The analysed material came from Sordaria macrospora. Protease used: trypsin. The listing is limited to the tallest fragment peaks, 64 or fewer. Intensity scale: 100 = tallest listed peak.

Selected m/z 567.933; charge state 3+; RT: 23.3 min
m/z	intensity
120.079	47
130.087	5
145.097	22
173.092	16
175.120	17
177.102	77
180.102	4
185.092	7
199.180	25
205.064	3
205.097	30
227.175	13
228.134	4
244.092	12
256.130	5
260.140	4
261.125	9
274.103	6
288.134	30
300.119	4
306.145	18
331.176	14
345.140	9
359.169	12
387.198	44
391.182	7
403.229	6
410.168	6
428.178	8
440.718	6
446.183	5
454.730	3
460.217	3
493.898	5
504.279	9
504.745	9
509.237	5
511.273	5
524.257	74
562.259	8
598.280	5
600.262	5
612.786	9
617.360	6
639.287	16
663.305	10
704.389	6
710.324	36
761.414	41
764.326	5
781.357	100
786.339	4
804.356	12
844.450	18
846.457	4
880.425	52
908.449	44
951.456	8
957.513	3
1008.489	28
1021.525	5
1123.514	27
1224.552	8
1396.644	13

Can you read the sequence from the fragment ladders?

The precursor, m/z 567.933 with charge state 3+, has neutral mass 1700.777 Da.

From the C-terminus, the y series, with water plus one proton (19.018) as its origin:
y1 175.120: +156.102 = R
y3 387.198: +212.078 = a gap that may be D + P (this step gives no order)
y4 524.257: +137.059 = H
y5 639.287: +115.030 = D
y6 710.324: +71.037 = A
y7 781.357: +71.033 = A
y8 880.425: +99.068 = V
y9 951.456: +71.031 = A
y10 1008.489: +57.033 = G
y11 1123.514: +115.025 = D
y12 1224.552: +101.038 = T
y14 1396.644: +172.092 = a gap that may be A + T (this step gives no order)
Mass difference, last y ion to MH+: 305.14 = an unassigned stretch

From a start of one proton (1.007), the b ions read from the N-terminal end:
b2 205.097: +204.090 = a gap that may be F + G (this step gives no order)
b3 306.145: +101.048 = T

Together the steps give [204.090]T[172.092]TDGAVAADH[212.078]R, with each open stretch written as its mass.

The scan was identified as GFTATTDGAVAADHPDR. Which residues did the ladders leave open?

GF accounts for the 204.090 gap (calc. 204.090).
AT accounts for the 172.092 gap (calc. 172.085).
PD accounts for the 212.078 gap (calc. 212.080).
Total: 1700.775 Da calculated, 1700.777 Da from the precursor.

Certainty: 99%
Labelled peaks:
m/z 175.120: y1 +R
m/z 387.198: y3 +PD
m/z 524.257: y4 +H
m/z 639.287: y5 +D
m/z 710.324: y6 +A
m/z 781.357: y7 +A
m/z 391.182: y7 2+
m/z 880.425: y8 +V
m/z 440.718: y8 2+
m/z 951.456: y9 +A
m/z 1008.489: y10 +G
m/z 504.745: y10 2+
m/z 1123.514: y11 +D
m/z 562.259: y11 2+
m/z 1224.552: y12 +T
m/z 612.786: y12 2+
m/z 663.305: y13 2+ +T
m/z 1396.644: y14 +A
m/z 205.097: b2 +GF
m/z 306.145: b3 +T
m/z 764.326: b16 2+
m/z 288.134: b3-H2O
m/z 359.169: b4-H2O
m/z 460.217: b5-H2O
m/z 804.356: b9-H2O
m/z 177.102: a2
m/z 145.097: int(TA-CO)
m/z 173.092: int(TA)
m/z 228.134: int(GAV)
m/z 244.092: int(DGA)
m/z 274.103: int(TDG)
m/z 345.140: int(TDGA)
m/z 120.079: imm. F